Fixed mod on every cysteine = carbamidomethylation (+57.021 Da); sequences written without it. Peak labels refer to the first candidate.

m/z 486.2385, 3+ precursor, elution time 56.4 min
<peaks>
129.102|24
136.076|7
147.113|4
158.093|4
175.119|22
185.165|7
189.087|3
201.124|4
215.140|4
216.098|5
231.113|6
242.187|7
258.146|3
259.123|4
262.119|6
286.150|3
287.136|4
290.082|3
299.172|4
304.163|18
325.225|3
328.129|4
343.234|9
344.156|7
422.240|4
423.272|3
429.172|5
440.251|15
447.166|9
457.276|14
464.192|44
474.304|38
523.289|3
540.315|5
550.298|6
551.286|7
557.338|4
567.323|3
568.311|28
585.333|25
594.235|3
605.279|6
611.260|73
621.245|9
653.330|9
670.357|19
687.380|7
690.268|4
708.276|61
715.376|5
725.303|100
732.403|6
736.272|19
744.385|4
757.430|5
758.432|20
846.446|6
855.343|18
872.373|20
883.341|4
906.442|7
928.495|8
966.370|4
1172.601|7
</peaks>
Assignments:
175.119	y1
304.163	y2
464.192	y3
611.260	y4
725.303	y5
872.373	y6
242.187	b2
343.234	b3
457.276	b4
585.333	b5
732.403	b6
846.446	b7
158.093	y1-NH3
286.150	y2-H2O
287.136	y2-NH3
447.166	y3-NH3
594.235	y4-NH3
708.276	y5-NH3
855.343	y6-NH3
325.225	b3-H2O
440.251	b4-NH3
567.323	b5-H2O
568.311	b5-NH3
715.376	b6-NH3
557.338	a5
215.140	LT internal
216.098	TN internal
262.119	FN internal
290.082	CE internal
344.156	TNQ internal
Best hit: KLTNQFNFCER - 0.99
Mods: only the fixed ones
Molecular formula: C63H97N19O19S
Monoisotopic mass: 1455.6929 Da
Explained intensity: 66%
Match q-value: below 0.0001
Order not shown by the fragments: K1-L2

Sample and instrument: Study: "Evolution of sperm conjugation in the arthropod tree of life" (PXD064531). The study traces how sperm conjugation evolved across arthropods and uses comparative proteomics of spermatostyles (sperm conjugate structures) from true bugs to test for molecular convergence with beetles. Spermatostyles pooled from several males were prepared in two replicate samples per species, each split into four gel slices. Cleavage enzyme: trypsin. Which instrument? Orbitrap Fusion Lumos.